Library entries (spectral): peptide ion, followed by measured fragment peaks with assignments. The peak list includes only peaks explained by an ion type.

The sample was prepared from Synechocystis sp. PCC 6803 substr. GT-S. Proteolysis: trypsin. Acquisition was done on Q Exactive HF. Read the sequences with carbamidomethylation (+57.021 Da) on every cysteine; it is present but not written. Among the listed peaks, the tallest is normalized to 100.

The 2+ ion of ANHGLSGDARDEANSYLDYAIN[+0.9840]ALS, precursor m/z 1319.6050
1060.967 100 = b20++
1117.508 63 = b21++
943.915 47 = b18++
1175.025 47 = b22++
1886.847 45 = b18+
1025.450 40 = b19++
518.281 40 = y5+
1210.548 36 = b23++
752.330 29 = b8+
1311.098 28 = precursor-NH3++
1267.097 25 = b24++
2120.938 21 = b20+
1771.799 20 = b17+
1052.460 18 = b20-NH3++
300.155 16 = int(AIN[+0.9840])
2049.911 16 = b19+
493.251 15 = b5+
323.145 15 = b3+
1310.605 15 = precursor-H2O++
886.404 15 = b17++
1659.714 14 = b16+ M+1
589.318 13 = y6+
1658.718 13 = b16+
1109.000 11 = b21-NH3++
1408.623 11 = b14+
1094.497 11 = b11+
405.197 10 = y4+
1166.508 10 = b22-NH3++
1202.034 10 = b23-NH3++
1294.573 9 = b13+
380.167 9 = b4+
Probability: 99%

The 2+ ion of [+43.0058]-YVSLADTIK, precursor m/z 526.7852
747.424 100 = y7+
207.077 96 = b1+
179.081 77 = a1+
136.076 58 = Y immonium
846.491 29 = y8+
547.308 26 = y5+
86.097 26 = L/I immonium
306.145 18 = b2+
660.395 13 = y6+
375.166 12 = b3-H2O+
147.113 8 = y1+
361.244 8 = y3+
476.271 7 = y4+
260.197 5 = y2+
288.118 5 = int(ADT)
187.108 4 = int(VS)
187.072 3 = int(AD)
129.102 3 = y1-H2O+
173.129 3 = int(SL-CO)
159.112 3 = int(VS-CO)
201.123 3 = int(SL)
393.176 3 = b3+
401.201 3 = int(LADT)
729.409 2 = y7-H2O+
529.292 2 = y5-H2O+
Probability: 85%

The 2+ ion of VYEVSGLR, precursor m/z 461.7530
660.367 100 = y6+
235.144 94 = a2+
136.076 67 = Y immonium
72.081 67 = V immonium
531.324 45 = y5+
263.139 34 = b2+
432.256 26 = y4+
823.429 26 = y7+
175.119 16 = y1+
392.181 11 = b3+
86.097 10 = L/I immonium
293.113 9 = int(YE)
102.055 7 = E immonium
345.224 7 = y3+
265.118 7 = int(YE-CO)
642.355 6 = y6-H2O+
Probability: 99%

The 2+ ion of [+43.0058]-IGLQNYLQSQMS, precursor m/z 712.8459
129.102 100 = a1+
104.053 75 = M immonium
732.367 59 = b6+
237.090 54 = y2+
214.119 52 = b2+
157.097 41 = b1+
216.097 41 = int(QS)
101.071 30 = Q immonium
327.202 30 = b3+
299.207 25 = a3+
347.136 15 = y3-H2O+
242.150 13 = int(LQ)
569.300 9 = b5+
845.451 9 = b7+
106.050 8 = y1+
365.147 8 = y3+
Probability: 90%

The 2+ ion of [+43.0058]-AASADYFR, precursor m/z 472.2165
115.050 100 = b1+
758.346 66 = y6+
600.277 45 = y4+
186.087 39 = b2+
87.056 39 = a1+
485.250 38 = y3+
671.314 37 = y5+
175.119 33 = y1+
829.383 29 = y7+
120.081 25 = F immonium
255.108 15 = b3-H2O+
159.077 13 = int(AS)
131.081 13 = int(AS-CO)
136.076 12 = Y immonium
463.209 11 = precursor-H2O++
158.092 10 = a2+
Probability: 85%